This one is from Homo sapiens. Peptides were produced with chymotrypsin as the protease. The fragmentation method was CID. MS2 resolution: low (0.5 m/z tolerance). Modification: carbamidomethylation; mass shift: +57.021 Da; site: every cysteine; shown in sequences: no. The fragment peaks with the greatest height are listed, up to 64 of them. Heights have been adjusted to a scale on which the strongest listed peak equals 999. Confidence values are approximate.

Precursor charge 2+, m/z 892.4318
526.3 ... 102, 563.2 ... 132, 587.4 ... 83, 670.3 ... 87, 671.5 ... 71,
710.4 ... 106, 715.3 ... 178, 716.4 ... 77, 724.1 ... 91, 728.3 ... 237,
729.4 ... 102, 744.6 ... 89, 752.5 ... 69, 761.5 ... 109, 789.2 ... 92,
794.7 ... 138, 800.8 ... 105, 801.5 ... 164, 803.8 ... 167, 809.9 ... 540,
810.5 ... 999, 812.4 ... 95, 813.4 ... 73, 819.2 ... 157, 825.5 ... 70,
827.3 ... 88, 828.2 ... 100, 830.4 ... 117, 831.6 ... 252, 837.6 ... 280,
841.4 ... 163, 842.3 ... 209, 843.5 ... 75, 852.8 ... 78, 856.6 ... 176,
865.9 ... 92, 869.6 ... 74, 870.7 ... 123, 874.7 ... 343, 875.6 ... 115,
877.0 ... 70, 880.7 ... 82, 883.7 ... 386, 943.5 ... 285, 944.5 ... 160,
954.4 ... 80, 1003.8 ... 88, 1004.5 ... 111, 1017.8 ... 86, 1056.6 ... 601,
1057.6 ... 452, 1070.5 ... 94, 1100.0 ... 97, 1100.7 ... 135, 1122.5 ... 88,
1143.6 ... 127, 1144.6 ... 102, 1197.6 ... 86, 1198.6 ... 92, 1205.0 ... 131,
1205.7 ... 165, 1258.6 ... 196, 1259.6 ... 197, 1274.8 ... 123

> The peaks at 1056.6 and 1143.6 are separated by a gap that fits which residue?
The spacing of 87.0 matches serine (S), whose residue mass is 87.0.

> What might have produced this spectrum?
1. KTDLEKDIISDTSGDF	confident, 99%

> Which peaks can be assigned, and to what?
526.3 y5, 587.4 b5, 715.3 b6, 716.4 b6 M+1, 728.3 y7, 729.4 y7 M+1, 752.5 b14²⁺, 809.9 b15²⁺, 812.4 b7-H2O, 830.4 b7, 841.4 y8, 883.7 prec-H2O²⁺, 943.5 b8, 944.5 b8 M+1, 954.4 y9, 1056.6 b9, 1057.6 b9 M+1, 1143.6 b10, 1144.6 b10 M+1, 1197.6 y11, 1258.6 b11

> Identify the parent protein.
Annexin A2 (ANXA2, P07355), residues 152 to 167 (other genes whose proteins hold it: 1).